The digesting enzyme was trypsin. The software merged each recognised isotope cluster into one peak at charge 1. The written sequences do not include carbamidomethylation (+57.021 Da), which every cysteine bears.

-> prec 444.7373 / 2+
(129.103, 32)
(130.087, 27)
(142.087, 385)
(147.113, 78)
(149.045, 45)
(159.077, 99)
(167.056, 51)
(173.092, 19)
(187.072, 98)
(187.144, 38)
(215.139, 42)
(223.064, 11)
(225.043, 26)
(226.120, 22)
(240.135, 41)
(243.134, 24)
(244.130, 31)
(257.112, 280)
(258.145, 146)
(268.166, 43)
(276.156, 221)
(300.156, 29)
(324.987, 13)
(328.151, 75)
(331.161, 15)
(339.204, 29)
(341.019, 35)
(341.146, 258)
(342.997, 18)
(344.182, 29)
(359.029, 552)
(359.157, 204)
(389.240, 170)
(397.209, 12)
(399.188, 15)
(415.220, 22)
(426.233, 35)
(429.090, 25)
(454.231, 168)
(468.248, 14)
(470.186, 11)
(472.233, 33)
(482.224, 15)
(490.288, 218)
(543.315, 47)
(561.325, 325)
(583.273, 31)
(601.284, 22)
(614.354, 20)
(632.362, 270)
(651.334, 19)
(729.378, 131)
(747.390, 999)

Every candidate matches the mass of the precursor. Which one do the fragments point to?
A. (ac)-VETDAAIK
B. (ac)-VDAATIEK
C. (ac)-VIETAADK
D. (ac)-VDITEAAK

Option: B; peptide: (ac)-VDAATIEK. Matched b and y fragment ions: 3 for A, 11 for B, 3 for C and 5 for D.

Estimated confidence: 99%
Peak assignments:
y1-H2O	129.10
y1-NH3	130.09
b1	142.09
y1	147.11
internal DA-CO	159.08
internal AT	173.09
internal DA	187.07
internal TI-CO	187.14
internal TI	215.14
internal AAT-H2O	226.12
internal IE	243.13
internal AAT	244.13
b2	257.11
y2-H2O	258.15
y2	276.16
a3	300.16
b3	328.15
internal TIE	344.18
internal DAAT	359.16
y3	389.24
b4	399.19
internal ATIE	415.22
b5-H2O	482.22
y4	490.29
y5-H2O	543.32
y5	561.33
y6-H2O	614.35
y6	632.36
y7-H2O	729.38
y7	747.39